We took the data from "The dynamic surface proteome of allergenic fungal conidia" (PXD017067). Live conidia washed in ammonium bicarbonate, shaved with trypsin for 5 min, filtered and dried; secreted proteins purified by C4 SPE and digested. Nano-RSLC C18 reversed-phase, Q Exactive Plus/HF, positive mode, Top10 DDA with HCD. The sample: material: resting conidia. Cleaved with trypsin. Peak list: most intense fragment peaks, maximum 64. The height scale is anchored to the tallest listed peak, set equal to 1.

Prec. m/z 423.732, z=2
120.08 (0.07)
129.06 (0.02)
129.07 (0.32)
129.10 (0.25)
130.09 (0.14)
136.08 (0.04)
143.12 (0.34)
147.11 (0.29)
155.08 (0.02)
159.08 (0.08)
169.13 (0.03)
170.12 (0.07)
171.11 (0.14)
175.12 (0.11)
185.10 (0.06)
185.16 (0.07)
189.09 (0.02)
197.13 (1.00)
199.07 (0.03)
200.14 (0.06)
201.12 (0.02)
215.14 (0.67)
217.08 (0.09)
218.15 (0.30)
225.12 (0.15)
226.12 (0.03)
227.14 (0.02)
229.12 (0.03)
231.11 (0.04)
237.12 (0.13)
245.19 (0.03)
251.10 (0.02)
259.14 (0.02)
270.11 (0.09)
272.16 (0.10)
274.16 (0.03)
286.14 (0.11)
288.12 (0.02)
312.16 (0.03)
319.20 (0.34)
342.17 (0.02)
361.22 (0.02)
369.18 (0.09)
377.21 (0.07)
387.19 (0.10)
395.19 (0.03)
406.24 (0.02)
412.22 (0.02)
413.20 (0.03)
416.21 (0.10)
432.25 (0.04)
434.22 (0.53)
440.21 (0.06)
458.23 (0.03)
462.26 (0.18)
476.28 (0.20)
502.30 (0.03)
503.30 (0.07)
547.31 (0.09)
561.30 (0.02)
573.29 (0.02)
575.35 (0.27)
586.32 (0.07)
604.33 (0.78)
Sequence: EIGLDTAK - near certain, 99%
Chemical formula: C36H63N9O14; Monoisotopic mass: 845.4494 Da; Intensity explained: 59%; Backbone bonds with an ion: 6 of 7; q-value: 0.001; Stretches of unproven order: E1-I2
Peak annotations:
y1 147.11
y2 218.15
y3 319.20
y4 434.22
y5 547.31
y5++ 274.16
y6 604.33
y1-H2O 129.10
y1-NH3 130.09
y2-H2O 200.14
y2-NH3 201.12
y4-H2O 416.21
y6-H2O 586.32
b2-H2O 225.12
a2 215.14
a3 272.16
int. IG-CO 143.12
int. IG 171.11
int. DT-CO 189.09
int. DT-H2O 199.07
int. DT 217.08
int. LD 229.12
int. DTA-H2O 270.11
int. GLD 286.14
int. DTA 288.12
int. GLDT 387.19